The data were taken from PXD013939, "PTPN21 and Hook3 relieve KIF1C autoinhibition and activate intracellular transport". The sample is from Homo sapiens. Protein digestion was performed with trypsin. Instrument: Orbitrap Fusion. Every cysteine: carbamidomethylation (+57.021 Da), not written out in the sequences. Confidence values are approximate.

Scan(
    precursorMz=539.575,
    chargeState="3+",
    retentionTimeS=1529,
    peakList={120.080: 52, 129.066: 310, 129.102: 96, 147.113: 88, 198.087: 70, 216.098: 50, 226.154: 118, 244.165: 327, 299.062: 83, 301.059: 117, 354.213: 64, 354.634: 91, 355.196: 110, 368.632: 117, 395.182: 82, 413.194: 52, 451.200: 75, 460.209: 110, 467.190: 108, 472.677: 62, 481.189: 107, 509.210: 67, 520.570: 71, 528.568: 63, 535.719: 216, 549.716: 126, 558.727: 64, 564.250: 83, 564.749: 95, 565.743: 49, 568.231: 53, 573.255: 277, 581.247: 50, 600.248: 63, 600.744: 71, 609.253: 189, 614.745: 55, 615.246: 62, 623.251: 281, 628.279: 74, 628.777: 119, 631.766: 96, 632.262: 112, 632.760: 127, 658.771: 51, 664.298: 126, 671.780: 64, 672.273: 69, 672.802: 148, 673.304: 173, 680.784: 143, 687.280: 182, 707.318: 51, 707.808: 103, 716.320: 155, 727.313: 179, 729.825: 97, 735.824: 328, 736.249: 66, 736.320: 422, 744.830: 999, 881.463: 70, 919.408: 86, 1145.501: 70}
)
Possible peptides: {"GAGSAQPEPQHFQPK plus a calcium ion in place of two protons (+37.947 Da), site not determined": 0.90}
Protein's organism: Homo sapiens
Peak assignments: 147.11 y1+, 244.17 y2+, 881.46 y7+, 1145.50 y9+, 573.26 y9++, 672.80 y11++, 716.32 y12++, 744.83 y13++, 520.57 y14+++, 129.07 b2+, 736.25 b8+, 549.72 b11++, 623.25 b12++, 687.28 b13++, 129.10 y1-H2O+, 226.15 y2-H2O+, 354.21 y3-H2O+, 355.20 y3-NH3+, 564.25 y9-H2O++, 628.28 y10-H2O++, 628.78 y10-NH3++, 707.32 y12-H2O++, 707.81 y12-NH3++, 735.82 y13-H2O++, 736.32 y13-NH3++, 198.09 internal-AGS-H2O, 216.10 internal-AGS, 413.19 internal-QHF, 120.08 Imm-F, 564.75 y9-H2O++ M+1, 673.30 y11++ M+1